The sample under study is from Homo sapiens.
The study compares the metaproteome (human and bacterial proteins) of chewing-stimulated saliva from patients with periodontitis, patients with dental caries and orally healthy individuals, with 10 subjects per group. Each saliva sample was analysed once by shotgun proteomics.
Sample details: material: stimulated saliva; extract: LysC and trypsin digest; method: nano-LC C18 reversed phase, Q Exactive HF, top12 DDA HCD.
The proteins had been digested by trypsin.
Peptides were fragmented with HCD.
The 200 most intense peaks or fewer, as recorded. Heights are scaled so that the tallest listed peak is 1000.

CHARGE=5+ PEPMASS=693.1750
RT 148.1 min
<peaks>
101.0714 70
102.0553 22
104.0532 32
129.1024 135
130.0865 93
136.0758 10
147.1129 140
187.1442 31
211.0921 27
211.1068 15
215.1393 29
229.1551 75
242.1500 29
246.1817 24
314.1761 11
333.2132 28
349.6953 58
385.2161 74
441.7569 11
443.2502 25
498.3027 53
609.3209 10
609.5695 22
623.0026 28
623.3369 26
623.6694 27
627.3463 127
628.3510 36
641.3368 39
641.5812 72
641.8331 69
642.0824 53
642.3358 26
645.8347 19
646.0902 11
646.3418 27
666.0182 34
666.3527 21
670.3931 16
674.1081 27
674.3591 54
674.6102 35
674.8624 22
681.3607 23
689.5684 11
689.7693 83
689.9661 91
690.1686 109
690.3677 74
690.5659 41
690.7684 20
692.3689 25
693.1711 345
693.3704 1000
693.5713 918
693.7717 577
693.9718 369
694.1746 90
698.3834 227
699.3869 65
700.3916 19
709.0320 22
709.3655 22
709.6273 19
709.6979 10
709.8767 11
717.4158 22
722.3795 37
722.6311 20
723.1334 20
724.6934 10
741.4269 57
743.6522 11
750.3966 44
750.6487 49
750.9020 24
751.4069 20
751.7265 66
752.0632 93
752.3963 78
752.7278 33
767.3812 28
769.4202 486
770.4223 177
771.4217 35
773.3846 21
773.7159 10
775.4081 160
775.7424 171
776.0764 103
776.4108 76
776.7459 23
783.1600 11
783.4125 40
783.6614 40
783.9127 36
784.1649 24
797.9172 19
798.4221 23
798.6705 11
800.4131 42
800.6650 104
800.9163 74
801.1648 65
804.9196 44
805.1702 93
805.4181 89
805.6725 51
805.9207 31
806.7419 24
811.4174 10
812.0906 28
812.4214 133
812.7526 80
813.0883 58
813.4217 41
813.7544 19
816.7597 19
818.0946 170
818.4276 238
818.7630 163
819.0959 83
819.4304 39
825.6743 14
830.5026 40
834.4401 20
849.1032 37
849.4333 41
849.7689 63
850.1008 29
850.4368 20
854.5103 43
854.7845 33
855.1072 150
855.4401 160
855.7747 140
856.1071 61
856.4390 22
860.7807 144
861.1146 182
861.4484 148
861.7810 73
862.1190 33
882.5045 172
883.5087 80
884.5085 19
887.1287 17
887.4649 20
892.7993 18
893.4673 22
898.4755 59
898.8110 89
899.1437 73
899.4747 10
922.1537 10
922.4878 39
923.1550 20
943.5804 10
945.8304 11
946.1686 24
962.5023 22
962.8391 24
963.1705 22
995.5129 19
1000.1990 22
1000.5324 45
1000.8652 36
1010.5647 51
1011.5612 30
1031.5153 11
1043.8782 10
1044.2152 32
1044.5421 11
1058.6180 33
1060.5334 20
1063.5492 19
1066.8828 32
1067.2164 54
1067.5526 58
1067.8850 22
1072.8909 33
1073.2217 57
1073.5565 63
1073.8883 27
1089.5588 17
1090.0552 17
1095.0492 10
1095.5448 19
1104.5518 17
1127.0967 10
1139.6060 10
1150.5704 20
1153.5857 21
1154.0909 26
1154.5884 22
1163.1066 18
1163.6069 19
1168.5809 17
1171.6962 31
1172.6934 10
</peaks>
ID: RVELEAALQQAKEELARMLREYQELMSVK, firm
Mods: none
Elemental formula: C149H253N43O47S2
Calculated mass: 3460.8170 Da
Precursor error: +6.2 ppm
Matched intensity: 68%
Cleavages seen: 19 of 28
Taxon: Homo sapiens
Observed mass: 3460.839 Da
Order not shown by the fragments: R1-E3, L15-L19, R20-Y22, Q23-E24
Fragment assignments: 101.0714 -> imm(Q); 102.0553 -> imm(E); 104.0532 -> imm(M); 129.1024 -> y1-H2O; 130.0865 -> y1-NH3; 136.0758 -> imm(Y); 147.1129 -> y1; 229.1551 -> y2-NH3; 242.1500 -> int LQ; 246.1817 -> y2; 314.1761 -> b5++; 333.2132 -> y3; 349.6953 -> b6++; 385.2161 -> b3; 441.7569 -> b8++; 498.3027 -> b4; 623.0026 -> y15+++; 623.3369 -> y15+++ iso1; 623.6694 -> y15+++ iso2; 627.3463 -> b5; 628.3510 -> b5 iso1; 641.8331 -> y10++; 642.3358 -> y10++ iso1; 666.0182 -> y16+++; 666.3527 -> y16+++ iso1; 670.3931 -> a6; 681.3607 -> b6-NH3; 689.5684 -> parent-H2O^5; 689.7693 -> parent-NH3^5; 689.9661 -> parent-NH3^5 iso1; 690.1686 -> parent-NH3^5 iso2; 690.3677 -> parent-NH3^5 iso3; 693.1711 -> parent^5; 693.3704 -> parent^5 iso1; 693.5713 -> parent^5 iso2; 693.7717 -> parent^5 iso3; 698.3834 -> b6; 699.3869 -> b6 iso1; 700.3916 -> b6 iso2; 709.0320 -> y17+++; 709.3655 -> y17+++ iso1; 709.6979 -> y17+++ iso2; 741.4269 -> a7; 751.7265 -> y18+++; 752.0632 -> y18+++ iso1; 752.3963 -> y18+++ iso2; 752.7278 -> y18+++ iso3; 769.4202 -> b7; 770.4223 -> b7 iso1; 771.4217 -> b7 iso2; 775.4081 -> y19+++; 775.7424 -> y19+++ iso1; 776.0764 -> y19+++ iso2; 776.4108 -> y19+++ iso3; 798.4221 -> b14++; 818.0946 -> y20+++; 818.4276 -> y20+++ iso1; 818.7630 -> y20+++ iso2; 819.0959 -> y20+++ iso3; 834.4401 -> y7; 854.5103 -> a8; 860.7807 -> y21+++; 861.1146 -> y21+++ iso1; 861.4484 -> y21+++ iso2; 861.7810 -> y21+++ iso3; 882.5045 -> b8; 883.5087 -> b8 iso1; 884.5085 -> b8 iso2; 898.4755 -> y22+++; 898.8110 -> y22+++ iso1; 899.1437 -> y22+++ iso2; 899.4747 -> y22+++ iso3; 922.1537 -> y23+++; 945.8304 -> y24+++; 946.1686 -> y24+++ iso1; 962.5023 -> b24+++; 962.8391 -> b24+++ iso1; 963.1705 -> b24+++ iso2; 1000.1990 -> b25+++; 1000.5324 -> b25+++ iso1; 1000.8652 -> b25+++ iso2; 1010.5647 -> b9; 1011.5612 -> b9 iso1; 1043.8782 -> b26+++; 1044.2152 -> b26+++ iso1; 1044.5421 -> b26+++ iso2; 1072.8909 -> b27+++; 1073.2217 -> b27+++ iso1; 1073.5565 -> b27+++ iso2; 1073.8883 -> b27+++ iso3; 1127.0967 -> y18++